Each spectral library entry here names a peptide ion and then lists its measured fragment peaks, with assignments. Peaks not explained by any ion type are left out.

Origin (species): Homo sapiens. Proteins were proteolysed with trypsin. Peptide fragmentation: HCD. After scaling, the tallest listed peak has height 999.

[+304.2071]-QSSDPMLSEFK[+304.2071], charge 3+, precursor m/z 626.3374
120.081 106 imm(F)
183.113 44 int LS-H2O
189.087 50 int SE-CO
201.106 68 int PM-CO
201.123 62 int LS
217.081 40 int SE
229.100 81 int PM
433.273 109 b1
451.320 363 y1
520.306 52 b2
589.329 84 b3-H2O
598.389 385 y2
607.338 93 b3
704.357 81 b4-H2O
709.426 47 y3-H2O
722.364 999 b4
727.430 103 y3
814.463 228 y4
819.416 108 b5
922.464 97 a6
927.543 55 y5
950.454 298 b6
Certainty: firm, 99%

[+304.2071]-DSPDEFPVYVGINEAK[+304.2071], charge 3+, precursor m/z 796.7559
120.081 765 imm(F)
136.075 906 imm(Y)
169.133 323 int PV-CO
197.128 294 int PV
213.087 73 int PD
228.134 37 int IN
235.144 84 int VY-CO
244.092 110 int NE
263.139 56 int VY
305.215 192 whole tag
320.161 63 int YVG
360.192 134 int PVY
392.246 67 a1
420.240 123 b1
451.321 589 y1
507.274 182 b2
522.357 468 y2
633.389 39 y3-H2O
651.399 156 y3
719.350 253 b4
748.419 46 y4-NH3
765.442 335 y4
820.403 54 a5
848.396 804 b5
878.521 55 y5
918.524 50 y6-NH3
935.546 234 y6
967.470 171 a6
977.451 85 b6-H2O
995.463 999 b6
1034.615 53 y7
1092.519 47 b7
1191.583 144 b8
1192.586 145 b8 iso1
Certainty: firm, 99%

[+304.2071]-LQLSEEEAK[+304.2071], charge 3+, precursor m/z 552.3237
199.071 86 int SE-H2O
217.082 209 int SE
241.082 159 int EE-H2O
259.092 159 int EE
390.304 76 a1
418.301 487 b1
451.321 789 y1
522.359 473 y2
546.359 999 b2
651.401 227 y3
659.441 313 b3
728.467 172 b4-H2O
746.475 239 b4
857.501 78 b5-H2O
875.519 157 b5
1004.559 90 b6
Certainty: firm, 99%